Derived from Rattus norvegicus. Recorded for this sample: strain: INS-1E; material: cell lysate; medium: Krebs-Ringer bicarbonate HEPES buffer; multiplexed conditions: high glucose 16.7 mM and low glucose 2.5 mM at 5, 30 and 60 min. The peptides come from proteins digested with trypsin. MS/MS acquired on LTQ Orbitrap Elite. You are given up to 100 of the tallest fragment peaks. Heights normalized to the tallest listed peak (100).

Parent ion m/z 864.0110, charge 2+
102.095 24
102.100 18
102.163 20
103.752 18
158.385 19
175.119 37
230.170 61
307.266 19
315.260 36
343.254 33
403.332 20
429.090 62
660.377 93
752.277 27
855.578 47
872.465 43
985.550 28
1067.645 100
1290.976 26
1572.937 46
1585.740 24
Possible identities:
* (+229.16)-LTTDPDLILEVLR 90%
PTMs: a TMT 6/10/11-plex tag on the N-terminus
Theoretical neutral mass: 1726.0079 Da
Precursor mass error: -0.3 ppm
Matched intensity: 54%
Bonds covered: 5 of 12
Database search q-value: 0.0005
Protein: La ribonucleoprotein 4 (Larp4, A0A8I6ABX4)
Observed mass: 1726.007 Da
Fragment matches: [(175.119, "y1"), (1067.645, "y9"), (343.254, "b1"), (660.377, "b4"), (872.465, "b6"), (985.550, "b7"), (315.260, "a1"), (230.170, "intact tag")]